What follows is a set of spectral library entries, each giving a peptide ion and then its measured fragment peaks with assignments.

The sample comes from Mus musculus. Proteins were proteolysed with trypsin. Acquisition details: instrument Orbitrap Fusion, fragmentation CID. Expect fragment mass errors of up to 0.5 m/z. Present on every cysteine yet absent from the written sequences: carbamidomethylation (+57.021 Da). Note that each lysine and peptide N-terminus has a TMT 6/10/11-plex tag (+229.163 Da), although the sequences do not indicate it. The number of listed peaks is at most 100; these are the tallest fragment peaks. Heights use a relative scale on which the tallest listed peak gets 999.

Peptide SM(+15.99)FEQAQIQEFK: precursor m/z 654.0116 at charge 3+
230.22 | 99; 241.16 | 28; 242.31 | 53; 243.29 | 30; 258.21 | 70; 259.94 | 48; 317.21 | 26 (b1); 371.35 | 58; 376.37 | 887 (y1); 377.41 | 223 (y1 isotope)
382.35 | 117; 390.99 | 80; 405.22 | 58; 406.14 | 28; 435.34 | 40; 439.22 | 91; 442.48 | 27; 448.00 | 78; 453.32 | 34; 456.59 | 26
464.24 | 28; 470.51 | 187 (b6++); 486.35 | 26; 491.32 | 34; 497.37 | 27; 507.49 | 41; 512.08 | 54; 519.36 | 26; 522.34 | 31; 523.42 | 999 (y2)
524.43 | 581; 525.48 | 63; 534.61 | 175 (b7++); 544.85 | 30; 562.43 | 30; 570.65 | 43; 571.38 | 25; 572.58 | 24; 575.48 | 25; 587.71 | 24
591.17 | 699 (b8++); 592.15 | 67; 600.99 | 32; 611.51 | 65; 615.42 | 31; 622.34 | 53; 632.84 | 83; 634.58 | 239 (y3-H2O); 635.61 | 124 (y3-H2O isotope); 636.53 | 66
637.50 | 53; 642.70 | 62; 644.16 | 31; 645.68 | 244; 706.44 | 96; 711.25 | 43; 718.87 | 35; 719.69 | 668 (b10++); 720.44 | 102; 740.39 | 32 (b4)
741.62 | 29; 747.49 | 27; 760.78 | 28; 762.51 | 48 (y4-H2O); 763.55 | 54 (y4-NH3); 765.51 | 49; 768.41 | 26; 779.44 | 38; 780.58 | 644 (y4); 781.54 | 368 (y4 isotope)
793.20 | 303 (b11++); 794.04 | 61; 795.21 | 31; 800.68 | 25; 802.30 | 27; 836.97 | 28; 866.42 | 28; 868.43 | 67 (b5); 876.78 | 32; 893.67 | 127 (y5)
894.78 | 132; 902.79 | 59; 903.80 | 31; 932.67 | 34; 939.41 | 113 (b6); 940.38 | 57 (b6 isotope); 964.42 | 25; 965.63 | 28; 1021.68 | 47 (y6); 1036.82 | 27
1067.67 | 338 (b7); 1068.58 | 179 (b7 isotope); 1069.60 | 45; 1078.89 | 30; 1150.76 | 96; 1153.02 | 110; 1153.96 | 46; 1180.70 | 298 (b8); 1181.68 | 220 (b8 isotope); 1182.48 | 31
ID confidence: almost certain

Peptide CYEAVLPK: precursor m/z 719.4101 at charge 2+
230.21 | 174; 302.81 | 18; 316.18 | 13; 347.39 | 12; 350.31 | 33; 362.28 | 34 (a1); 364.45 | 15; 367.15 | 15; 376.32 | 310 (y1); 386.42 | 24
390.29 | 96 (b1); 414.57 | 45; 445.22 | 17; 463.32 | 14; 472.65 | 46; 473.42 | 999 (y2); 474.42 | 38 (y2 isotope); 475.95 | 16; 483.48 | 24; 487.16 | 23
488.40 | 18; 504.45 | 24; 505.41 | 42; 525.75 | 20; 531.43 | 15; 538.84 | 33; 553.38 | 102 (b2); 562.52 | 29; 563.54 | 12; 568.45 | 12
570.38 | 14; 586.49 | 246 (y3); 603.59 | 13; 605.32 | 19; 606.74 | 19; 613.43 | 19; 619.48 | 57; 630.55 | 20; 633.49 | 13; 634.50 | 15
636.31 | 44; 654.44 | 39 (a3); 664.87 | 18; 666.79 | 17; 674.27 | 19; 682.32 | 278 (b3); 685.65 | 83 (y4); 686.35 | 13; 687.56 | 53; 688.30 | 18
688.96 | 20; 690.96 | 13; 691.61 | 18; 698.84 | 18; 701.17 | 19; 704.07 | 14; 705.06 | 15; 709.81 | 15; 710.59 | 22 (precursor-H2O++); 747.53 | 16
753.39 | 169 (b4); 754.28 | 16 (b4 isotope); 756.57 | 123 (y5); 761.63 | 20; 777.65 | 28; 793.47 | 19; 801.57 | 18; 818.48 | 25; 824.53 | 40 (a5); 830.34 | 22
851.40 | 15; 852.50 | 419 (b5); 853.48 | 48 (b5 isotope); 874.62 | 14; 880.65 | 51; 885.78 | 69 (y6); 886.73 | 25 (y6 isotope); 891.27 | 12; 908.56 | 16; 909.99 | 16
934.24 | 39; 937.51 | 19; 961.61 | 18; 964.65 | 17; 965.54 | 664 (b6); 966.49 | 66 (b6 isotope); 975.85 | 29; 987.46 | 13; 1000.15 | 15; 1045.07 | 13
1048.79 | 88 (y7); 1062.64 | 38 (b7); 1088.79 | 13; 1208.74 | 54; 1262.76 | 31; 1279.92 | 105; 1280.80 | 109; 1281.91 | 21; 1282.93 | 72; 1283.99 | 49
ID confidence: almost certain

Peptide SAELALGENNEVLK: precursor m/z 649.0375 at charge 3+
230.23 | 42; 244.17 | 32; 248.22 | 21; 254.28 | 39; 274.31 | 34; 288.07 | 22; 297.45 | 25; 301.32 | 40; 313.30 | 25; 314.72 | 18
343.27 | 35; 351.39 | 20; 353.30 | 22; 354.11 | 30; 376.32 | 592 (y1); 377.64 | 36; 392.27 | 20; 421.37 | 18; 444.21 | 22; 463.28 | 41
473.43 | 68; 477.60 | 26; 481.15 | 18; 482.33 | 43; 488.35 | 93; 489.44 | 999 (y2); 490.29 | 30 (y2 isotope); 499.27 | 23; 501.15 | 32; 517.28 | 98 (b3)
527.02 | 28; 536.58 | 33; 544.32 | 33; 557.83 | 21; 566.38 | 68 (y8++); 570.02 | 41; 570.76 | 29; 575.81 | 24; 583.31 | 40; 587.46 | 39
588.54 | 367 (y3); 589.64 | 34 (y3 isotope); 598.13 | 26; 604.09 | 22; 605.07 | 28; 606.11 | 30; 606.82 | 28; 622.33 | 35; 623.52 | 20; 626.06 | 64
630.44 | 77 (b4); 634.43 | 43; 635.12 | 57; 640.03 | 68; 641.44 | 51; 642.56 | 23; 661.57 | 34; 663.44 | 17; 670.67 | 32; 679.52 | 181 (b11++)
701.43 | 135 (b5); 702.15 | 70; 706.39 | 77; 713.23 | 22; 717.43 | 76; 720.44 | 26; 728.86 | 221 (b12++); 730.31 | 20; 750.77 | 20; 754.88 | 22
769.07 | 26; 769.91 | 32; 777.58 | 24; 785.46 | 69; 802.06 | 21; 808.32 | 125; 814.61 | 217 (b6); 815.60 | 34 (b6 isotope); 816.53 | 31; 831.59 | 70 (y5)
857.93 | 32; 864.47 | 32; 871.56 | 27 (b7); 872.41 | 21; 891.09 | 35; 894.36 | 32; 900.84 | 35; 903.51 | 38; 912.50 | 23; 921.54 | 51
922.22 | 20; 940.78 | 25; 968.40 | 19; 993.51 | 22; 997.36 | 23; 1000.63 | 94 (b8); 1038.51 | 21; 1074.76 | 23 (y7); 1114.71 | 68 (b9); 1115.55 | 60 (b9 isotope)
ID confidence: almost certain